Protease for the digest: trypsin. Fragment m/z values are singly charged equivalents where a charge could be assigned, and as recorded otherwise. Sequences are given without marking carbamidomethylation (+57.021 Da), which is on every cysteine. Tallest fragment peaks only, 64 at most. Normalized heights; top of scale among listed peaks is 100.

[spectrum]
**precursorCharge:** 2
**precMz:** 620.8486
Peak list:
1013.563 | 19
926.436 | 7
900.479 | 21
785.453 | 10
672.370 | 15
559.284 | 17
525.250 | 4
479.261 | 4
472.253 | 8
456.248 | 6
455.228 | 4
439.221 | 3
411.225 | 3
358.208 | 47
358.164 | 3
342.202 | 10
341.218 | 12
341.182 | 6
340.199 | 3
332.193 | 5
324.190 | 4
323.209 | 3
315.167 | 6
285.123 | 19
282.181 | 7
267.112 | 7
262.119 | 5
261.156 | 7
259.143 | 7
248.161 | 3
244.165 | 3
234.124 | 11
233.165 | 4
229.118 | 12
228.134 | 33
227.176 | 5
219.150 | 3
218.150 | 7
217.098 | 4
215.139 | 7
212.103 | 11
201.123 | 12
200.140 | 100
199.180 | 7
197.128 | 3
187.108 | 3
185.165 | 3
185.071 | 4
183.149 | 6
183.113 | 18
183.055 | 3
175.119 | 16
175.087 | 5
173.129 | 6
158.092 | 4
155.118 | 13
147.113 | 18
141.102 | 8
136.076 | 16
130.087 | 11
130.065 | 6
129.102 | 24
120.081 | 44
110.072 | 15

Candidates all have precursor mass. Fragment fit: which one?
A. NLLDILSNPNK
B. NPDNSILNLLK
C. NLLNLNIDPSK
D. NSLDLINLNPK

Best fit: A

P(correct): 0.99
Fragment annotation: 129.102 is y1-H2O, 130.087 is y1-NH3, 147.113 is y1, 173.129 is int(LS-CO), 183.113 is int(LS-H2O), 199.180 is int(LL-CO), 200.140 is a2, 201.123 is int(LS), 212.103 is int(NP), 227.176 is int(LL), 228.134 is b2, 229.118 is int(LD), 261.156 is y2, 315.167 is int(LSN), 323.209 is b3-H2O, 324.190 is b3-NH3, 340.199 is y3-H2O, 341.182 is y3-NH3, 341.218 is b3, 342.202 is int(LLD), 358.208 is y3, 439.221 is b4-NH3, 455.228 is y4-NH3, 456.248 is b4, 472.253 is y4, 559.284 is y5, 672.370 is y6, 785.453 is y7, 900.479 is y8, 1013.563 is y9